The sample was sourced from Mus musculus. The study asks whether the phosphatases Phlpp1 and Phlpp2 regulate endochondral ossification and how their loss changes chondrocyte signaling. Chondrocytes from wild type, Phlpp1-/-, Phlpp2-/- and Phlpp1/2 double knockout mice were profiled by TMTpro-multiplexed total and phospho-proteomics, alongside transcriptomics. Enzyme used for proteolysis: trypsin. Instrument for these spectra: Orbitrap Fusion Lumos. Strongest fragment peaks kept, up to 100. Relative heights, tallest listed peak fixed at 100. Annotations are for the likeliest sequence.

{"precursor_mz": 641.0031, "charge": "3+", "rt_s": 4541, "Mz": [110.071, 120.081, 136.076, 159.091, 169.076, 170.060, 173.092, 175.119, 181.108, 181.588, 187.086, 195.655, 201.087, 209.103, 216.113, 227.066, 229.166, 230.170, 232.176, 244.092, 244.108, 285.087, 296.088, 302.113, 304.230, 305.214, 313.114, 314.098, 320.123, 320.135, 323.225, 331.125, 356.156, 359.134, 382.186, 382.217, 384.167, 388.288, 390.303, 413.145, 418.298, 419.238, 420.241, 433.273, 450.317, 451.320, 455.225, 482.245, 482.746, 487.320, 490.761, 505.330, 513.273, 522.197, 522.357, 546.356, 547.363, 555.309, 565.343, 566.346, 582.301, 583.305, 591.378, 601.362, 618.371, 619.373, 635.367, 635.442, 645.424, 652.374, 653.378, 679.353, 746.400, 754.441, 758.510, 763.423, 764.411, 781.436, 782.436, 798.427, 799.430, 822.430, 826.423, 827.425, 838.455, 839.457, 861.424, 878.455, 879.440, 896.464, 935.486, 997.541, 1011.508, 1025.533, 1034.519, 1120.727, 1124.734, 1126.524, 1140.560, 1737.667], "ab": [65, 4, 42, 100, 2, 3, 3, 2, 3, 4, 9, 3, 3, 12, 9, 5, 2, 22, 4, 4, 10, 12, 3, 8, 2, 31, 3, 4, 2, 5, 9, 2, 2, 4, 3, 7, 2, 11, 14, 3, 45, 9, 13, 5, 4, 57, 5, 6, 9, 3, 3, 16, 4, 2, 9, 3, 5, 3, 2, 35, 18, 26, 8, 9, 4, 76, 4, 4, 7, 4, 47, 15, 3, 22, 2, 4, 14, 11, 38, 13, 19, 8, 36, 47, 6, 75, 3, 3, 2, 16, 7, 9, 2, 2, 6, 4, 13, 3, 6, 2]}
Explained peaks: 136.08 imm Y, 159.09 imm W, 216.11 int. GW-28, 244.09 int. DQ, 244.11 int. GW, 302.11 int. WD, 305.21 tag ion, 313.11 int. DQS-18, 331.13 int. DQS, 359.13 int. GWD, 382.22 y4-18^2, 390.30 a1, 418.30 b1, 451.32 y1, 487.32 b2-18, 505.33 b2, 522.20 int. YGWD, 566.35 y2, 591.38 a3, 601.36 b3-18, 619.37 b3, 635.37 y3-18, 653.38 y3, 754.44 a4, 763.42 y4-18, 781.44 y4, 782.44 b4, 822.43 b5-17, 839.46 b5, 878.46 y5-18, 879.44 y5-17, 896.46 y5, 997.54 a6, 1025.53 b6, 1140.56 b7
Possible sequences:
1. (tmtpro)-ISNYGWDQSDK(tmtpro) 0.99
Mods: a TMTpro tag on the N-terminus and a TMTpro tag on K11
Formula: C73[13C]14H131N17[15N]4O27
Calculated monoisotopic mass: 1919.9874 Da
Mass error: +0.0 ppm
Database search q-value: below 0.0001
Residues the ladder does not order: none